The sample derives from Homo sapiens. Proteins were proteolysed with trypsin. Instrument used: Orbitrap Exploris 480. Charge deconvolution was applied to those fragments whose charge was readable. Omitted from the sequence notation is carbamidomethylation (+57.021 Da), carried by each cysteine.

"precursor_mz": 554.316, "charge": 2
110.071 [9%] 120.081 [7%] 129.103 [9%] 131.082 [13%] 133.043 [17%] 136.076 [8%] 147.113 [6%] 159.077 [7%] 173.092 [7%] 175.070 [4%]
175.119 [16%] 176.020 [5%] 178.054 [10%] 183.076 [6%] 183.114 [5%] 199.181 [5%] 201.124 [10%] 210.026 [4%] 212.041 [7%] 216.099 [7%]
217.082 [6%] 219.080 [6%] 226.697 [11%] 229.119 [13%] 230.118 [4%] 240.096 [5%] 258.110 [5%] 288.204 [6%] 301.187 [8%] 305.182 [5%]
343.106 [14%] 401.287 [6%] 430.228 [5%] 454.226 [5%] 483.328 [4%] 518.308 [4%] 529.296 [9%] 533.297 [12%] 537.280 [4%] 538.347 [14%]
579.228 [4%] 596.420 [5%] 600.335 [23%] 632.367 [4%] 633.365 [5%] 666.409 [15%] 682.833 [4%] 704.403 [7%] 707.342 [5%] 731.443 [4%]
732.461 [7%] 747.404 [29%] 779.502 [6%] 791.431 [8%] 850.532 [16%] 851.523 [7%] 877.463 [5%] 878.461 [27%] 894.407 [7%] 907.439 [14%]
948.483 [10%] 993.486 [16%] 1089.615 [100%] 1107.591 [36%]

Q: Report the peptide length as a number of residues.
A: 9 residues long.

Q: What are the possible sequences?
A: QEALQHLIR
Probability correct: 0.99

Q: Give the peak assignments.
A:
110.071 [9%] [imm(H)] 120.081 [7%] [?] 129.103 [9%] [?] 131.082 [13%] [?] 133.043 [17%] [?] 136.076 [8%] [?] 147.113 [6%] [?] 159.077 [7%] [?] 173.092 [7%] [?] 175.070 [4%] [?]
175.119 [16%] [y1] 176.020 [5%] [?] 178.054 [10%] [?] 183.076 [6%] [?] 183.114 [5%] [?] 199.181 [5%] [?] 201.124 [10%] [?] 210.026 [4%] [?] 212.041 [7%] [?] 216.099 [7%] [?]
217.082 [6%] [?] 219.080 [6%] [?] 226.697 [11%] [?] 229.119 [13%] [?] 230.118 [4%] [a2] 240.096 [5%] [b2-H2O] 258.110 [5%] [b2] 288.204 [6%] [y2] 301.187 [8%] [?] 305.182 [5%] [?]
343.106 [14%] [?] 401.287 [6%] [y3] 430.228 [5%] [?] 454.226 [5%] [?] 483.328 [4%] [?] 518.308 [4%] [?] 529.296 [9%] [?] 533.297 [12%] [?] 537.280 [4%] [?] 538.347 [14%] [y4]
579.228 [4%] [?] 596.420 [5%] [?] 600.335 [23%] [?] 632.367 [4%] [?] 633.365 [5%] [?] 666.409 [15%] [y5] 682.833 [4%] [?] 704.403 [7%] [?] 707.342 [5%] [b6] 731.443 [4%] [?]
732.461 [7%] [?] 747.404 [29%] [?] 779.502 [6%] [y6] 791.431 [8%] [?] 850.532 [16%] [y7] 851.523 [7%] [?] 877.463 [5%] [?] 878.461 [27%] [?] 894.407 [7%] [?] 907.439 [14%] [?]
948.483 [10%] [?] 993.486 [16%] [?] 1089.615 [100%] [?] 1107.591 [36%] [?]

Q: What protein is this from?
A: Chromodomain-helicase-DNA-binding protein 1 (CHD1, O14646), residues 777 to 785.

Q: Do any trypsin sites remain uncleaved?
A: No.